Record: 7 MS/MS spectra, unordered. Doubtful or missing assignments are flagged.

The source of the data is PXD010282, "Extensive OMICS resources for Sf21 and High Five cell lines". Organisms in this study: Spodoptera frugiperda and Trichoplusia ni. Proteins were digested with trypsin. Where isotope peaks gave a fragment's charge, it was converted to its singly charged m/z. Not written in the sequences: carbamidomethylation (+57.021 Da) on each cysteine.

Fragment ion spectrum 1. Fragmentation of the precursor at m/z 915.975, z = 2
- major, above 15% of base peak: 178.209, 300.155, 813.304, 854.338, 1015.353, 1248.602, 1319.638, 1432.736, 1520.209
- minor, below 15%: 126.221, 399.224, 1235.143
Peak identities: 1248.602 -> y11; 1319.638 -> y12; 1432.736 -> y13; 300.155 -> b3; 399.224 -> b4
ID: VAEVLADQTEEVVVSSR
Posterior probability: 90%
Measured neutral mass: 1829.935 Da

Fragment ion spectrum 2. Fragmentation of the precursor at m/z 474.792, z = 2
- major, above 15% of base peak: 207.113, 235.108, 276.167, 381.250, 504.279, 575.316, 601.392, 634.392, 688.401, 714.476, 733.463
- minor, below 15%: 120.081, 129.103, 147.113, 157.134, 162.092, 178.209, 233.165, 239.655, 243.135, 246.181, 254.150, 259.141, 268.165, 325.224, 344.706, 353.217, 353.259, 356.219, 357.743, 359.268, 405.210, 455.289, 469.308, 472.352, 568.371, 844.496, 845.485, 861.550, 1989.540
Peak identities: 147.113 -> y1; 246.181 -> y2; 359.268 -> y3; 472.352 -> y4; 601.392 -> y5; 714.476 -> y6; 357.743 -> y6 2+; 861.550 -> y7; 235.108 -> b2; 129.103 -> y1-H2O; 207.113 -> a2; 356.219 -> int. LEI; 455.289 -> int. EILV; 120.081 -> F immonium
ID: SFLEILVK
Posterior probability: 99%
Measured neutral mass: 947.569 Da

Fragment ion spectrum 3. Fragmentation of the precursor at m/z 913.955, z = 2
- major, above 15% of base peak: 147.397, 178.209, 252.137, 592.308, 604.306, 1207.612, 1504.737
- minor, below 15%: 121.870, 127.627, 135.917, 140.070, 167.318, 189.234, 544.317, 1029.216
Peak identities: 544.317 -> y4; 1207.612 -> y11; 604.306 -> y11 2+; 1504.737 -> y14; 252.137 -> b3
ID: GPPAPEAPPPDAADQQLR
Posterior probability: 60%
Other candidates: something else (40%)
Measured neutral mass: 1825.895 Da

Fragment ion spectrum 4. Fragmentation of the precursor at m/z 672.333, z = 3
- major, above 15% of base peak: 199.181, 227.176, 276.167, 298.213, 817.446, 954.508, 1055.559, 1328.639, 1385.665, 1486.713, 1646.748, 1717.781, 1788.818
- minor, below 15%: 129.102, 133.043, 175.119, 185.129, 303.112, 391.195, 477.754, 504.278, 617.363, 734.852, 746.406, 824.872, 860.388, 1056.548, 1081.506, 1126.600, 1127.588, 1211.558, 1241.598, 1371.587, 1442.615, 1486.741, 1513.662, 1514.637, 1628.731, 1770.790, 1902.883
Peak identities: 175.119 -> y1; 276.167 -> y2; 391.195 -> y3; 504.278 -> y4; 617.363 -> y5; 746.406 -> y6; 817.446 -> y7; 954.508 -> y8; 477.754 -> y8 2+; 1328.639 -> y12; 1385.665 -> y13; 1486.713 -> y14; 1646.748 -> y15; 1717.781 -> y16; 1788.818 -> y17; 227.176 -> b2; 298.213 -> b3; 734.852 -> y14-H2O 2+; 1628.731 -> y15-H2O; 199.181 -> a2; 185.129 -> int. LA; 303.112 -> int. AAC; 133.043 -> C(cam) immonium
ID: LLAACTGSDATHAELLDTR
Posterior probability: 99%
Measured neutral mass: 2013.977 Da

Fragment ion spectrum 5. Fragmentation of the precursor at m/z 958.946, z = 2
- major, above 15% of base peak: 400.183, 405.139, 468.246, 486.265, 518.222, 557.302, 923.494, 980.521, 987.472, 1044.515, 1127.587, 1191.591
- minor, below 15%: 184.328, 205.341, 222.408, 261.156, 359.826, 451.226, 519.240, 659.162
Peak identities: 261.156 -> y2; 486.265 -> y4; 557.302 -> y5; 1044.515 -> y10; 1191.591 -> y11; 400.183 -> b4; 923.494 -> y9-CH4SO; 980.521 -> y10-CH4SO; 1127.587 -> y11-CH4SO
ID: LGNDYYFGPVSM(ox)APQNK
Posterior probability: 90%
Measured neutral mass: 1915.877 Da

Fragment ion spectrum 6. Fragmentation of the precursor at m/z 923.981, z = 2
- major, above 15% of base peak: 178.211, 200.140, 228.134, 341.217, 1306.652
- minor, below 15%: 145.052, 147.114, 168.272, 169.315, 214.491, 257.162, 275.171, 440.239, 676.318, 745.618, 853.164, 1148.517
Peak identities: 147.114 -> y1; 275.171 -> y2; 1306.652 -> y11; 228.134 -> b2; 341.217 -> b3; 257.162 -> y2-H2O; 200.140 -> a2
ID: NILEAGNTEQFELIQK
Posterior probability: 90%
Measured neutral mass: 1845.947 Da

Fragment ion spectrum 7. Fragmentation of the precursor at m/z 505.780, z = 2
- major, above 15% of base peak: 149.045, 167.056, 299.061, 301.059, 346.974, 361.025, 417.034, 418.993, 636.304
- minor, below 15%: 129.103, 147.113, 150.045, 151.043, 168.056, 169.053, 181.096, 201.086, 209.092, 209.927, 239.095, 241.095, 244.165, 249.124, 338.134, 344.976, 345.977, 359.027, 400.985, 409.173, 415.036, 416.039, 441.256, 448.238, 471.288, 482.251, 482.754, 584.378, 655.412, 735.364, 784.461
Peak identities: 147.113 -> y1; 244.165 -> y2; 471.288 -> y4; 584.378 -> y5; 655.412 -> y6; 784.461 -> y7; 441.256 -> y8 2+; 129.103 -> y1-H2O; 209.092 -> b2-H2O; 338.134 -> b3-H2O; 409.173 -> b4-H2O
ID: EPEAILNPK
Posterior probability: 90%
Measured neutral mass: 1009.545 Da